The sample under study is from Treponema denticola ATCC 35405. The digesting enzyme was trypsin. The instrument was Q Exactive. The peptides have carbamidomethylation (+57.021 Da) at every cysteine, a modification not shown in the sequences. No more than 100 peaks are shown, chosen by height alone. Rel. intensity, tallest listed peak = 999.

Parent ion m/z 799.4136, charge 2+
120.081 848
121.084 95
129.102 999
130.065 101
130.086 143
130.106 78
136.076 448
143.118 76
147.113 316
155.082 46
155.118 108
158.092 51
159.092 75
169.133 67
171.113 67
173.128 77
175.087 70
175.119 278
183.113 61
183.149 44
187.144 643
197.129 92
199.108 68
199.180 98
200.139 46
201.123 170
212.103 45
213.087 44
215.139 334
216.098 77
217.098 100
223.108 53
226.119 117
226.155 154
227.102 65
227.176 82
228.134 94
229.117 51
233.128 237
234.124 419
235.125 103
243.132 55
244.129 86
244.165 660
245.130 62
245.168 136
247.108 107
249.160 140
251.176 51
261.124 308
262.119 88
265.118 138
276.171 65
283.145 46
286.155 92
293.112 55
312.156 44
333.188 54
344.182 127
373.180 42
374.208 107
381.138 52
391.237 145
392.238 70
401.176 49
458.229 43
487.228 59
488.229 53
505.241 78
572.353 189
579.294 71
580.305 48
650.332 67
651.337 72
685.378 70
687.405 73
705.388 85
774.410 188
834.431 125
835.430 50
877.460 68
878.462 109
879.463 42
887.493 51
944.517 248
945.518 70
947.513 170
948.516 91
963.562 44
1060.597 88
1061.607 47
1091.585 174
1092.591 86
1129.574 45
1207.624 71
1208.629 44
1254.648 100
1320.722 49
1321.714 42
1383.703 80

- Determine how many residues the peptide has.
  14 residues.

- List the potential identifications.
  TIEYFGISDINGIR (99%)

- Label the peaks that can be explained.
  120.081 = F immonium | 121.084 = F immonium 13C | 136.076 = Y immonium | 158.092 = y1-NH3+ | 175.119 = y1+ | 187.144 = a2+ | 197.129 = b2-H2O+ | 215.139 = b2+ | 344.182 = b3+ | 572.353 = y5+ | 774.410 = y7+ | 887.493 = y8+ | 944.517 = y9+ | 945.518 = y9+ 13C | 1091.585 = y10+ | 1092.591 = y10+ 13C | 1254.648 = y11+ | 1383.703 = y12+
Apparently also in the isolation window: NFKDTIGAVAGMFPK (2+), giving 147.113 = y1+ | 244.165 = y2+ | 262.119 = b2+ | 391.237 = y3+ | 505.241 = b4+ | 579.294 = y5+ | 650.332 = y6+ | 877.460 = y9+